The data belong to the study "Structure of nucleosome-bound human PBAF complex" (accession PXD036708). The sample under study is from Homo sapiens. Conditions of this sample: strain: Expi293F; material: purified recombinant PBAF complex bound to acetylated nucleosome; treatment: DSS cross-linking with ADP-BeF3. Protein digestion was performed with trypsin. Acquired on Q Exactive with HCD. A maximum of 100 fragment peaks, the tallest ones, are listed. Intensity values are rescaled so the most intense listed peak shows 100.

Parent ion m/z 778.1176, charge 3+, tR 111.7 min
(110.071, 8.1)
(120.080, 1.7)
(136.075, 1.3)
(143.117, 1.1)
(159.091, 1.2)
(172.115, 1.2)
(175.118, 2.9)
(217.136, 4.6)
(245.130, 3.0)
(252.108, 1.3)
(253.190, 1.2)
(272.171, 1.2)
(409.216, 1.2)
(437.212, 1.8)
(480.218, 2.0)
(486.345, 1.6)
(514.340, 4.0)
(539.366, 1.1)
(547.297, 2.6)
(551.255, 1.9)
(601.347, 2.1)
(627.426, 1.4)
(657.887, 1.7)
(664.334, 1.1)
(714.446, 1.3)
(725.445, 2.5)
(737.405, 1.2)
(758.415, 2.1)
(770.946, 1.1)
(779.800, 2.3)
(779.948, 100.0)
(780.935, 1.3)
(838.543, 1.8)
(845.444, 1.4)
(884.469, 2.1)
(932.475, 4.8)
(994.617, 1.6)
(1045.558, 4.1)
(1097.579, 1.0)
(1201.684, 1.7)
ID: [+57.0215]-RVLLWLVGLQNVFSHQLPR - very low, 35%
Neutral mass: 2331.331 Da
Peak labels:
110.071: immonium H
120.080: immonium F
159.091: immonium W
175.118: y1
272.171: y2
539.366: b4
725.445: b5
737.405: y6
884.469: y7
994.617: b8
1097.579: y9